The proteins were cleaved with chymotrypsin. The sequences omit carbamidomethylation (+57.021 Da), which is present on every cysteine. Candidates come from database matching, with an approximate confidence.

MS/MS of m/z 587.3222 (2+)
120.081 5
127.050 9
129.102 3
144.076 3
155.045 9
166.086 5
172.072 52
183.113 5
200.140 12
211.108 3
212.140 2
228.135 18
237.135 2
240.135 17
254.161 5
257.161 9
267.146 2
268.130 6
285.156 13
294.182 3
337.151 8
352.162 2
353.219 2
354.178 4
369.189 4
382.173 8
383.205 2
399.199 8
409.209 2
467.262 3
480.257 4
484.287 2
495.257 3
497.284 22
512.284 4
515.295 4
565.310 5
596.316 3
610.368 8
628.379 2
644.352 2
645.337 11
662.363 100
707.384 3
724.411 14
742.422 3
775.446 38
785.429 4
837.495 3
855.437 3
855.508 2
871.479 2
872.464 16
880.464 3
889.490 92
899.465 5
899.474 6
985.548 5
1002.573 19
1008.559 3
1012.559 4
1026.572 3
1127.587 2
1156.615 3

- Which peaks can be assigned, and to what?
  - 166.09: y1
- 294.18: y2
- 409.21: y3
- 565.31: y4
- 662.36: y5
- 775.45: y6
- 889.49: y7
- 1002.57: y8
- 172.07: b2
- 285.16: b3
- 399.20: b4
- 512.28: b5
- 880.46: b8
- 1008.56: b9
- 644.35: y5-H2O
- 645.34: y5-NH3
- 871.48: y7-H2O
- 872.46: y7-NH3
- 985.55: y8-NH3
- 155.05: b2-NH3
- 267.15: b3-H2O
- 268.13: b3-NH3
- 382.17: b4-NH3
- 495.26: b5-NH3
- 144.08: a2
- 257.16: a3
- 484.29: a5
- 200.14: internal NI-CO
- 228.14: internal NI
- 254.16: internal PR
- 369.19: internal PRD
- 497.28: internal PRDK
- 120.08: immonium F

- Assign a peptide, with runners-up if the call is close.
  GNINLPRDKF - confident

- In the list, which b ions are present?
  b2, b3, b4, b5, b8 and b9.

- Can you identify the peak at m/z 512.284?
  m/z 512.284 is labelled b5, which refers to the first 5 residues (GNINL), charge 1+.

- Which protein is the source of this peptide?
  Lupus La protein (ssb-1, O01806), residues 25 to 34.

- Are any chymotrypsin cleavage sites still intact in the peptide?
  It has none.